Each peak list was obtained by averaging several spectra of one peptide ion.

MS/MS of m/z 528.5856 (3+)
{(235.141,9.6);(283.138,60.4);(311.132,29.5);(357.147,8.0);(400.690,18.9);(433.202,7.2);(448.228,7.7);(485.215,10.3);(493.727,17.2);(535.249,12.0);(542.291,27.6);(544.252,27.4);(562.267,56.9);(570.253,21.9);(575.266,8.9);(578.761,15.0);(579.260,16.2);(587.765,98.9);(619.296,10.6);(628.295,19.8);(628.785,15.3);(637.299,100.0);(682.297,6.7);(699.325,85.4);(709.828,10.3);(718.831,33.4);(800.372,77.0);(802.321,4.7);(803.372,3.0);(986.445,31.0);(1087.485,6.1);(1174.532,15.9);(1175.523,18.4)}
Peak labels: 448.228 [y3+], 562.267 [y4+], 699.325 [y5+], 800.372 [y6+], 400.690 [y6++], 986.445 [y7+], 493.727 [y7++], 1087.485 [y8+], 544.252 [y8++], 1174.532 [y9+], 587.765 [y9++], 637.299 [y10++], 718.831 [y11++], 311.132 [b2+], 682.297 [y5-NH3+], 485.215 [y7-NH3++], 535.249 [y8-H2O++], 578.761 [y9-H2O++], 579.260 [y9-NH3++], 628.295 [y10-H2O++], 628.785 [y10-NH3++], 709.828 [y11-H2O++], 283.138 [a2+], 1175.523 [y9+ isotope]
Match: FYVSTWTHNC[+57.0215]LR
Reliability: 0.99
Theoretical neutral mass: 1582.7351 Da; Backbone bonds with an ion: 9 of 11; Order taken from the database: C10-R12

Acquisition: Species of origin: Zea mays. Fragmentation mode: CID.